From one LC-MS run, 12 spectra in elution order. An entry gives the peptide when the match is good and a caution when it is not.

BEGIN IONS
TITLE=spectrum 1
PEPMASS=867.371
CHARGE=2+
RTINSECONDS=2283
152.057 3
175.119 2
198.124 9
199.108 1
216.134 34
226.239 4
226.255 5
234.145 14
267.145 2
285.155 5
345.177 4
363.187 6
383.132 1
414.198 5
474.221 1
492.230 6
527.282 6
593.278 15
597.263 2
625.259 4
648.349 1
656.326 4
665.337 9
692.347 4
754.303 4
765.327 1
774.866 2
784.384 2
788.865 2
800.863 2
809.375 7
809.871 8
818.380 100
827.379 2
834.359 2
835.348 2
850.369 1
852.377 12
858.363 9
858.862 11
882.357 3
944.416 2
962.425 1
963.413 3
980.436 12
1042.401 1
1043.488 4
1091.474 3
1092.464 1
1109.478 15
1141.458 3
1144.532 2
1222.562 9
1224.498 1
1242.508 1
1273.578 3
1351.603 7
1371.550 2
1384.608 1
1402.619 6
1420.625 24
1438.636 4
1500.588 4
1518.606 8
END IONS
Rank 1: SKS(+79.97)ELEQC(+57.02)VTEESK
Confidence in the match: 0.99
Also possible: none
Mods: phosphorylation on S3 and carbamidomethylation on C8
Formula: C66H113N18O32PS
Share of listed intensity explained: 87%
From protein: WEB family protein At5g55860 (At5g55860, Q9LVQ4)
Fragment assignments: 198.124 is b2-18, 199.108 is b2-17, 216.134 is b2, 234.145 is y2, 285.155 is b3-98, 345.177 is y3-18, 363.187 is y3, 383.132 is b3, 414.198 is b4-98, 474.221 is y4-18, 492.230 is y4, 527.282 is b5-98, 593.278 is y5, 597.263 is a5, 625.259 is b5, 656.326 is b6-98, 692.347 is y6, 754.303 is b6, 774.866 is y13-98^2, 784.384 is b7-98, 818.380 is precursor-98^2, 834.359 is y7-18, 835.348 is y7-17, 852.377 is y7, 858.363 is precursor-18^2, 858.862 is precursor-17^2, 882.357 is b7, 944.416 is b8-98, 962.425 is y8-18, 963.413 is y8-17, 980.436 is y8, 1042.401 is b8, 1043.488 is b9-98, 1091.474 is y9-18, 1109.478 is y9, 1141.458 is b9, 1144.532 is b10-98, 1222.562 is y10, 1224.498 is b10-18, 1242.508 is b10, 1273.578 is b11-98, 1351.603 is y11, 1371.550 is b11, 1402.619 is b12-98, 1420.625 is y12-98, 1500.588 is b12, 1518.606 is y12

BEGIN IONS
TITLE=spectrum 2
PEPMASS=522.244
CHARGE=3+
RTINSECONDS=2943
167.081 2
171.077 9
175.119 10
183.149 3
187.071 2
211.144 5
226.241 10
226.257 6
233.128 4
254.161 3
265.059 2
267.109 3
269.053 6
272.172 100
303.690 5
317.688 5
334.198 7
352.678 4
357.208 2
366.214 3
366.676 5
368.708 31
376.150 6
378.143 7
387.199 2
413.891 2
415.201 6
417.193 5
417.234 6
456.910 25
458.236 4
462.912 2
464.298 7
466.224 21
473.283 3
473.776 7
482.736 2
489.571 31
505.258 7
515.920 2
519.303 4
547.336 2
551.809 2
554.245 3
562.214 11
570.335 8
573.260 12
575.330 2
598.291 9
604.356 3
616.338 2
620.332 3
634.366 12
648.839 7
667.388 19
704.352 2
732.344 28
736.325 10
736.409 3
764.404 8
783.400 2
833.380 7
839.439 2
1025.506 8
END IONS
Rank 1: ST(+79.97)PRPLPYDADPR
Confidence in the match: 0.70
Also possible: S(+79.97)TPRPLPYDADPR (0.25)
The site of the modification is ambiguous.
Fragment assignments (best match): 171.077 is b2-98, 175.119 is y1, 183.149 is int. PL-28, 187.071 is int. DA, 211.144 is int. PL, 254.161 is y2-18, 269.053 is b2, 272.172 is y2, 317.688 is b6-98^2, 366.214 is b7-98^2, 366.676 is b6^2, 376.150 is int. PYD, 387.199 is y3, 415.201 is b7^2, 417.193 is y7^2, 458.236 is y4, 464.298 is int. PRPL, 505.258 is b9-98^2, 554.245 is b9^2, 562.214 is int. PYDAD, 573.260 is y5, 598.291 is b11-98^2, 634.366 is b6-98, 648.839 is y11^2, 704.352 is a6, 732.344 is b6, 736.325 is y6, 833.380 is y7, 1025.506 is y9-18

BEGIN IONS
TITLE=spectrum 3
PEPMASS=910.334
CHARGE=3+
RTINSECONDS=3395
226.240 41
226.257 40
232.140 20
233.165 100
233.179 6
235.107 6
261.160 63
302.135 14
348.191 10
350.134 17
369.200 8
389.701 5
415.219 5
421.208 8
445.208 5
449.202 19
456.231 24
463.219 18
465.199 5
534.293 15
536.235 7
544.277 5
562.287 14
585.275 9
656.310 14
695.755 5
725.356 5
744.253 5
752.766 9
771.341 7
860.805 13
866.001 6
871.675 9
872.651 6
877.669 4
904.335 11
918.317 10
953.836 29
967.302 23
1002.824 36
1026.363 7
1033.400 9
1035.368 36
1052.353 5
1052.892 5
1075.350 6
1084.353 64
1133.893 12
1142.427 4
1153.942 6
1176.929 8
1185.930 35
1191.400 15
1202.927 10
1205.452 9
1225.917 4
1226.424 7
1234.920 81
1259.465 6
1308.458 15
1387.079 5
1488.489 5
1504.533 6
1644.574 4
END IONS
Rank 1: IFSDVYADSEDS(+79.97)DGDDM(+15.99)DAESHGR
Confidence in the match: 0.98
Also possible: none
Mods: phosphorylation on S12 and oxidation on M17
Formula: C106H154N29O52PS
Share of listed intensity explained: 82%
Fragment assignments: 232.140 is y2, 233.165 is a2, 235.107 is int. FS, 261.160 is b2, 302.135 is int. SDV, 348.191 is b3, 350.134 is int. FSD, 369.200 is y3, 445.208 is b4-18, 449.202 is int. FSDV, 456.231 is y4, 463.219 is b4, 465.199 is int. SDVY, 534.293 is a5, 544.277 is b5-18, 562.287 is b5, 585.275 is y5, 656.310 is y6, 725.356 is b6, 752.766 is y14-98^2, 771.341 is y7, 860.805 is y16-98^2, 877.669 is precursor-98^3, 904.335 is precursor-18^3, 918.317 is y17-98^2, 953.836 is y18-98^2, 967.302 is y17^2, 1002.824 is y18^2, 1033.400 is y9, 1035.368 is y19-98^2, 1052.353 is y19-64^2, 1075.350 is y19-18^2, 1084.353 is y19^2, 1133.893 is y20^2, 1142.427 is y21-98^2, 1185.930 is y22-98^2, 1191.400 is y21^2, 1202.927 is y22-64^2, 1205.452 is y11, 1225.917 is y22-18^2, 1226.424 is y22-18^2 isotope, 1234.920 is y22^2, 1259.465 is y23-98^2, 1308.458 is y23^2, 1504.533 is y14-98

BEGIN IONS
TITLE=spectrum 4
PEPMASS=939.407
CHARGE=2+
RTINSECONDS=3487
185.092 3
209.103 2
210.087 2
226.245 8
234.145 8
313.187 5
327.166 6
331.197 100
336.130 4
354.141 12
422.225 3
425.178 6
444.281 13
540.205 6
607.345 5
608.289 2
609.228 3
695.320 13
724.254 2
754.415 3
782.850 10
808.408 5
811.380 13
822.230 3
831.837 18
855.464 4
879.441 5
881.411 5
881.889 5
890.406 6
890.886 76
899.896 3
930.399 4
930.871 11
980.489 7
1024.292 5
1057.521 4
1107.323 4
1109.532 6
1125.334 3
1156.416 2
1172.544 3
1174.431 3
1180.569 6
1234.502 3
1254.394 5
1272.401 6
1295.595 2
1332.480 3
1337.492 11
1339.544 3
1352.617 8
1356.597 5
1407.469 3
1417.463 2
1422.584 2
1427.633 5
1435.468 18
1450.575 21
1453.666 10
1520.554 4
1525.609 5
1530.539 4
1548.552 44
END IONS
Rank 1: ASS(+79.97)VTGDAETAISADSSTK
Confidence in the match: 0.90
Also possible: AS(+79.97)SVTGDAETAISADSSTK (0.05)
The site of the modification is ambiguous.
Mods: phosphorylation on S3
Formula: C71H121N20O37P
Share of listed intensity explained: 17%
Fragment assignments (best match): 327.166 is b4-98, 422.225 is y4, 608.289 is y6, 695.320 is y7, 808.408 is y8, 811.380 is y17-98^2, 879.441 is y9, 930.399 is precursor-18^2, 980.489 is y10, 1109.532 is y11, 1172.544 is b13-98, 1180.569 is y12, 1295.595 is y13, 1352.617 is y14, 1453.666 is y15, 1525.609 is b16-18

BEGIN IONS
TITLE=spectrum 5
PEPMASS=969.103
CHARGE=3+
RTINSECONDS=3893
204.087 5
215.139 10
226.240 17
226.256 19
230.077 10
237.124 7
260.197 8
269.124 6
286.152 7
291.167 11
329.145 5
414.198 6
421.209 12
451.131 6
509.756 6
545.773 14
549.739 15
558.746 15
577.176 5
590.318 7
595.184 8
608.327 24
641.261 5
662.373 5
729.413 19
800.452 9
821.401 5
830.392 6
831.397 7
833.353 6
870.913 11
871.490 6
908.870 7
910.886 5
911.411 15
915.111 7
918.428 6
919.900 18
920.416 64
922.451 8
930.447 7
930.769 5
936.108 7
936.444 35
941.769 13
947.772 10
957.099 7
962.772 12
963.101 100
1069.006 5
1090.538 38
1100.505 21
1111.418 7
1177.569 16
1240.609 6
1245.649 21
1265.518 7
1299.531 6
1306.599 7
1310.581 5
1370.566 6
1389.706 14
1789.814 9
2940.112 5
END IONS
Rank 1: NNVPEHET(+79.97)PTVATEESPATTTEVTDR
Confidence in the match: 0.45
Also possible: NNVPEHETPTVAT(+79.97)EESPATTTEVTDR (0.05); NNVPEHETPT(+79.97)VATEESPATTTEVTDR (0.05)
The site of the modification is ambiguous.
Fragment assignments (best match): 237.124 is y4-17^2, 545.773 is y10^2, 641.261 is b11-17^2, 821.401 is y7, 922.451 is y8, 936.444 is precursor-98^3, 963.101 is precursor-18^3, 1090.538 is y10, 1177.569 is y11

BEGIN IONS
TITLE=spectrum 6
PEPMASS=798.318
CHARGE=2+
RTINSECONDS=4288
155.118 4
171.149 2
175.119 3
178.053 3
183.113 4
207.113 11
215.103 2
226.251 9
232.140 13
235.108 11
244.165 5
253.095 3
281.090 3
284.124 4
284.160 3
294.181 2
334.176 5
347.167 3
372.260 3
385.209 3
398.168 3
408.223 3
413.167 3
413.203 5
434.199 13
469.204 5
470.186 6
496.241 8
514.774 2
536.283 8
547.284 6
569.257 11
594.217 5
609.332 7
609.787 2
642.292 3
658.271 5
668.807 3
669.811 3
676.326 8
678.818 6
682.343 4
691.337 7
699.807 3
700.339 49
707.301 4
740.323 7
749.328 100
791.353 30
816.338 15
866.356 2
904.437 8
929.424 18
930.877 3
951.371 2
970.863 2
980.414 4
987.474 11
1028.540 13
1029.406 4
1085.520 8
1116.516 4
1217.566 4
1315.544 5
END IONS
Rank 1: T(+79.97)VTET(+79.97)IDEISDGR
Confidence in the match: 0.99
Also possible: none
Mods: phosphorylation on T1 and phosphorylation on T5
Formula: C58H100N16O32P2
Share of listed intensity explained: 46%
Fragment assignments: 175.119 is y1, 183.113 is b2-98, 232.140 is y2, 253.095 is a2, 281.090 is b2, 284.160 is b3-98, 347.167 is y3, 413.203 is b4-98, 434.199 is y4, 547.284 is y5, 594.217 is b5-98, 658.271 is y11^2, 676.326 is y6, 707.301 is b6-98, 749.328 is precursor-98^2, 791.353 is y7, 904.437 is y8, 951.371 is b8-98, 987.474 is y9-98, 1116.516 is y10-98, 1217.566 is y11-98, 1315.544 is y11

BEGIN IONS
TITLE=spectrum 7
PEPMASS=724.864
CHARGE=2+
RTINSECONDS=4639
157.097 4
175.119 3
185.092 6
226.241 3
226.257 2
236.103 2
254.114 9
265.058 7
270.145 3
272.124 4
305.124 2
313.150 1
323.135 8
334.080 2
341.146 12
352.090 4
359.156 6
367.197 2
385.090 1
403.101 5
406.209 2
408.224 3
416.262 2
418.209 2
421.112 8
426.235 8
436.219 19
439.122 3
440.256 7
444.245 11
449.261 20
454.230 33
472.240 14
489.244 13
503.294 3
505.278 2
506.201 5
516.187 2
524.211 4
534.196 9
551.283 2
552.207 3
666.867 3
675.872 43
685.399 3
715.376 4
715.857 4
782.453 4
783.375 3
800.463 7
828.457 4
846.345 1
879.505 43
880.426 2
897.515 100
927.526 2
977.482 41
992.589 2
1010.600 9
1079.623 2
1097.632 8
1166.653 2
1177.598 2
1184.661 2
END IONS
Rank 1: S(+79.97)PSSLPPSLSLQR
Confidence in the match: 0.95
Also possible: none
Mods: phosphorylation on S1
Formula: C59H102N17O23P
Share of listed intensity explained: 68%
Fragment assignments: 157.097 is int. PS-28, 175.119 is y1, 185.092 is int. PS, 254.114 is b3-98, 265.058 is b2, 272.124 is int. PSS, 334.080 is b3-18, 341.146 is b4-98, 352.090 is b3, 416.262 is y3, 421.112 is b4-18, 439.122 is b4, 440.256 is y8-18^2, 449.261 is y8^2, 454.230 is b5-98, 503.294 is y4, 524.211 is a5, 534.196 is b5-18, 551.283 is b6-98, 552.207 is b5, 675.872 is precursor-98^2, 685.399 is y6-18, 715.857 is precursor-18^2, 782.453 is y7-18, 800.463 is y7, 879.505 is y8-18, 897.515 is y8, 992.589 is y9-18, 1010.600 is y9, 1079.623 is y10-18, 1097.632 is y10, 1166.653 is y11-18, 1184.661 is y11

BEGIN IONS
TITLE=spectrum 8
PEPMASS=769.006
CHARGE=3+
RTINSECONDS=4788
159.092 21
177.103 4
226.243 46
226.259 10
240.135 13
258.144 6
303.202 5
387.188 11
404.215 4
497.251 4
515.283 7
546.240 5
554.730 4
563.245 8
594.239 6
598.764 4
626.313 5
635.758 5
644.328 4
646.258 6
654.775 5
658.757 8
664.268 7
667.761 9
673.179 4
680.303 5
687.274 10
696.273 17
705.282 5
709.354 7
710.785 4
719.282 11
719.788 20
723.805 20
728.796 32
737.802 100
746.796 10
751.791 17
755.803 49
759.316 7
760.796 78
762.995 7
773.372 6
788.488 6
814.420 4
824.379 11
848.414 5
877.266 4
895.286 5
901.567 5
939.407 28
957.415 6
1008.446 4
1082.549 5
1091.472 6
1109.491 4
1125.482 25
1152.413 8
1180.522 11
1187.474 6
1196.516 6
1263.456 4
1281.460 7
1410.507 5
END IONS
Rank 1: KLS(+79.97)AIGGDEGTAWDDGAYDGVK
Confidence in the match: 0.90
Also possible: none
Mods: phosphorylation on S3
Formula: C96H146N25O39P
Share of listed intensity explained: 21%
Fragment assignments: 159.092 is W immonium, 303.202 is y3, 546.240 is b11-18^2, 554.730 is y10-17^2, 563.245 is y10^2, 598.764 is y11^2, 709.354 is y7, 762.995 is precursor-18^3, 824.379 is y8, 939.407 is y9, 1008.446 is b10, 1082.549 is b12-98, 1091.472 is b11-18, 1109.491 is b11, 1125.482 is y10, 1180.522 is b12, 1196.516 is y11

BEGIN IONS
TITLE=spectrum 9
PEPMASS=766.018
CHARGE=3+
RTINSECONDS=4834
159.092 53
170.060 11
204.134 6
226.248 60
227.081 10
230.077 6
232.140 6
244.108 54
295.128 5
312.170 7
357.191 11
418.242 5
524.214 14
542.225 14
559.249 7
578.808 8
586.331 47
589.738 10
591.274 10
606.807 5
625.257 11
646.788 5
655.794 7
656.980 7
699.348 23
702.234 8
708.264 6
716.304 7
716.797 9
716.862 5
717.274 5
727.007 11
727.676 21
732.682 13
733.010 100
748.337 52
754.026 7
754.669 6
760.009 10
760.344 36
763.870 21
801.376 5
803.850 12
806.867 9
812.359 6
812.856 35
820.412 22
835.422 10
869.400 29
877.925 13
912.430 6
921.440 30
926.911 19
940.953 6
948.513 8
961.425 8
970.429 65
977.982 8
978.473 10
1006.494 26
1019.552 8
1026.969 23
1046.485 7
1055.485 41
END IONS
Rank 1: WGLSDLEGQESQRGS(+79.97)PASVGR
Confidence in the match: 0.80
Also possible: WGLSDLEGQES(+79.97)QRGSPASVGR (0.20)
The site of the modification is ambiguous.
Fragment assignments (best match): 159.092 is W immonium, 232.140 is y2, 244.108 is b2, 357.191 is b3, 418.242 is y4, 559.249 is b5, 586.331 is y6, 591.274 is y11^2, 606.807 is y12-98^2, 646.788 is y12-18^2, 655.794 is y12^2, 699.348 is y14-98^2, 748.337 is y14^2, 760.009 is precursor-18^3, 760.344 is precursor-17^3, 763.870 is y15-98^2, 801.376 is b7, 803.850 is y15-18^2, 806.867 is b15-98^2, 812.856 is y15^2, 820.412 is y16-98^2, 869.400 is y16^2, 877.925 is y17-98^2, 921.440 is y18-98^2, 926.911 is y17^2, 961.425 is y18-18^2, 970.429 is y18^2, 977.982 is y19-98^2, 1006.494 is y20-98^2, 1026.969 is y19^2, 1046.485 is y20-18^2, 1055.485 is y20^2

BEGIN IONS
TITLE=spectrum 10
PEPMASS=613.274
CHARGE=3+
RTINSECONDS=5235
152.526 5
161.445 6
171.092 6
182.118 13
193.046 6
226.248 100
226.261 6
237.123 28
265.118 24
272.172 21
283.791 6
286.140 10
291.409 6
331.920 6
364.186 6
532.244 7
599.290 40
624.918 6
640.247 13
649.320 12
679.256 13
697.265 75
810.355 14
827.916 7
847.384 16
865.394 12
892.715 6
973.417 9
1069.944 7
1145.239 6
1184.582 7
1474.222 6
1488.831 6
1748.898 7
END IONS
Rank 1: TYVADVSEYLGSNS(+79.97)PR
Confidence in the match: 0.95
Also possible: TYVADVSEYLGS(+79.97)NSPR (0.05)
The site of the modification is ambiguous.
Mods: phosphorylation on S14
Formula: C76H117N20O31P
Share of listed intensity explained: 58%
Fragment assignments (best match): 237.123 is a2, 265.118 is b2, 272.172 is y2, 286.140 is int. VAD, 364.186 is b3, 532.244 is b5-18, 599.290 is y6-98, 640.247 is y5, 649.320 is b6, 679.256 is y6-18, 697.265 is y6, 810.355 is y7, 847.384 is b8-18, 865.394 is b8, 973.417 is y8

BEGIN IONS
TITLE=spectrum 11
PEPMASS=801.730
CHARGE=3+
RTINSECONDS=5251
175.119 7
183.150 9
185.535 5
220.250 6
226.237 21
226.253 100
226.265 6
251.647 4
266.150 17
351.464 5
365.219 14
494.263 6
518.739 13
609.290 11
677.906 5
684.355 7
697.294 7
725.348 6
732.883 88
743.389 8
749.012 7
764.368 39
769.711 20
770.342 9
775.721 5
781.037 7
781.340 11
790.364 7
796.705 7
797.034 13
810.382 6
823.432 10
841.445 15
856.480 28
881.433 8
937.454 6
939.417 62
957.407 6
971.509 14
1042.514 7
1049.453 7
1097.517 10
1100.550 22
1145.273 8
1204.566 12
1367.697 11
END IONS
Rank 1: KVSS(+79.97)QSIEPPAVEDPQIELEK
Confidence in the match: 0.40
Also possible: KVS(+79.97)SQSIEPPAVEDPQIELEK (0.30); KVSSQS(+79.97)IEPPAVEDPQIELEK (0.20)
The site of the modification is ambiguous.
Fragment assignments (best match): 266.150 is int. PPA, 365.219 is int. PPAV, 494.263 is int. PPAVE, 518.739 is b9^2, 609.290 is int. PPAVED, 684.355 is y12^2, 697.294 is b6, 732.883 is y13^2, 810.382 is b7, 841.445 is b8-98, 856.480 is y7, 939.417 is b8, 971.509 is y8, 1100.550 is y9, 1204.566 is b11, 1367.697 is y12

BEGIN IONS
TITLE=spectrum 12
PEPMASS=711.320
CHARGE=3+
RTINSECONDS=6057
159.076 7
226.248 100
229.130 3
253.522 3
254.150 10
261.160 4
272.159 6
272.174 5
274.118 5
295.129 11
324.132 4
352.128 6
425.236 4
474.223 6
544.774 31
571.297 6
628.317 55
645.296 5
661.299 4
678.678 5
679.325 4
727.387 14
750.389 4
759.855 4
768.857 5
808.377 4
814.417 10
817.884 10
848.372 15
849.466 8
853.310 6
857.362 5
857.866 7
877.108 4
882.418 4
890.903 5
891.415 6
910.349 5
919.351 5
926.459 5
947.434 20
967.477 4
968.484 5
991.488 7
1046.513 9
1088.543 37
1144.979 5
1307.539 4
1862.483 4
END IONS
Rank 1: SALFPHFGS(+79.97)M(+15.99)FSVGGNQPR
Confidence in the match: 0.95
Also possible: none
Mods: phosphorylation on S9 and oxidation on M10
Formula: C92H135N26O29PS
Share of listed intensity explained: 32%
Fragment assignments: 159.076 is b2, 254.150 is b3-18, 272.159 is b3, 272.174 is y2, 571.297 is y5, 628.317 is y6, 727.387 is y7, 759.855 is y14-98^2, 808.377 is y15-98^2, 814.417 is y8, 817.884 is b16-98^2, 848.372 is y15-18^2, 857.362 is y15^2, 857.866 is b16-18^2, 926.459 is b9-98

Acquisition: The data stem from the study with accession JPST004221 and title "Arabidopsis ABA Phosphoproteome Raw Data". Sample from Arabidopsis thaliana. Sample conditions: strain: Col-0; genotype: wild type; material: root; treatment: abscisic acid (ABA); dose: 50 µM; time: 0 min; extract: phosphopeptide enrichment (HAMMOC). enzyme=trypsin. The measurements used Q Exactive as the mass spectrometer and HCD for fragmentation.